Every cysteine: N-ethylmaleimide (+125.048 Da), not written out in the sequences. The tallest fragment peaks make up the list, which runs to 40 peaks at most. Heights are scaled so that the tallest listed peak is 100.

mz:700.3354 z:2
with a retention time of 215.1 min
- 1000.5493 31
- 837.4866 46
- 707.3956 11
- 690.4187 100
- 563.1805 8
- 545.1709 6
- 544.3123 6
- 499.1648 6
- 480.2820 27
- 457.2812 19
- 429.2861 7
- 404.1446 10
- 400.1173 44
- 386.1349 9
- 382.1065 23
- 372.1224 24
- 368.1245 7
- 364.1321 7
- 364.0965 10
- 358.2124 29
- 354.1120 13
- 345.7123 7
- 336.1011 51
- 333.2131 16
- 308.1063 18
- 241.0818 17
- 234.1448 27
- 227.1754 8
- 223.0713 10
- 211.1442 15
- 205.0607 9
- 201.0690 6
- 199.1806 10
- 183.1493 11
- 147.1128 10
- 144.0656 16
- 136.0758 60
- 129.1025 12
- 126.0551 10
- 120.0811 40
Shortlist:
  [Acetyl]-ECYFPIFVSK	high, 85%
PTMs: acetylation on the N-terminus
Elemental formula: C68H94N12O18S
Error: +2.3 ppm
Bond coverage: 7 of 9
Observed mass: 1398.656 Da
Order not shown by the fragments: E1-C2, P5-I6
Peak annotations:
| m/z | ion |
|---|---|
| 120.0811 | immonium F |
| 129.1025 | y1-H2O |
| 136.0758 | immonium Y |
| 144.0656 | a1 |
| 147.1128 | y1 |
| 183.1493 | int PI-CO |
| 211.1442 | int PI |
| 234.1448 | y2 |
| 333.2131 | y3 |
| 345.7123 | y6^2 |
| 358.2124 | int FPI |
| 372.1224 | a2 |
| 382.1065 | b2-H2O |
| 400.1173 | b2 |
| 457.2812 | int PIFV |
| 480.2820 | y4 |
| 544.3123 | int PIFVS |
| 545.1709 | b3-H2O |
| 563.1805 | b3 |
| 690.4187 | y6 |
| 837.4866 | y7 |
| 1000.5493 | y8 |

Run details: The sample material stems from Drosophila melanogaster. The sample: strain: S2R+; material: cells; genotype: control knockdown (lacZ dsRNA). Digest: trypsin. Recorded with HCD fragmentation (instrument: Q Exactive Plus).